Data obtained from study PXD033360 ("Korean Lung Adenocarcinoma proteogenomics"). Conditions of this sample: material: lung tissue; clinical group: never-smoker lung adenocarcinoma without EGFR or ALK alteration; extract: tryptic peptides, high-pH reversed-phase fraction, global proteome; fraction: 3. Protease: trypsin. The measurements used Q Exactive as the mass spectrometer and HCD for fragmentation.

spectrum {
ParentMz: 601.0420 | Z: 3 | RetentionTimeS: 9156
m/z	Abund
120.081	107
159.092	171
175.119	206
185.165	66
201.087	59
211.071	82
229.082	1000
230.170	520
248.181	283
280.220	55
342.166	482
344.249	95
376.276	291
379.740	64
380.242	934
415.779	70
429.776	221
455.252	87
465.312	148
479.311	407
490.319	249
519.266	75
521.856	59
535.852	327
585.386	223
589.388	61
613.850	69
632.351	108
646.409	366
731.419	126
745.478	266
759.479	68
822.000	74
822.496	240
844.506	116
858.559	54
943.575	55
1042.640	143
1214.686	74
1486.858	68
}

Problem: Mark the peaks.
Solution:
m/z 175.119: y1
m/z 519.266: y4
m/z 632.351: y5
m/z 731.419: y6
m/z 844.506: y7
m/z 943.575: y8
m/z 1042.640: y9
m/z 1214.686: y11
m/z 759.479: b3
m/z 380.242: b3(2+)
m/z 429.776: b4(2+)
m/z 479.311: b5(2+)
m/z 535.852: b6(2+)
m/z 585.386: b7(2+)
m/z 159.092: imm W
m/z 230.170: cleaved tag

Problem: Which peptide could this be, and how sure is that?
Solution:
#1 (tmt)-K(tmt)GDVVIVLTGWR [99%]

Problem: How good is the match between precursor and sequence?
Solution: We calculate m/z 601.0415, so the error is +0.8 ppm.

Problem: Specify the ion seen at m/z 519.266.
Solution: The signal at m/z 519.266 corresponds to y4, namely the last 4 residues (TGWR), charge 1+.

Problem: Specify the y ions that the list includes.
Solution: y1, y4, y5, y6, y7, y8, y9 and y11.

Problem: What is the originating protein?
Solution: Pyruvate kinase PKM (PKM, P14618), residues 505 to 516.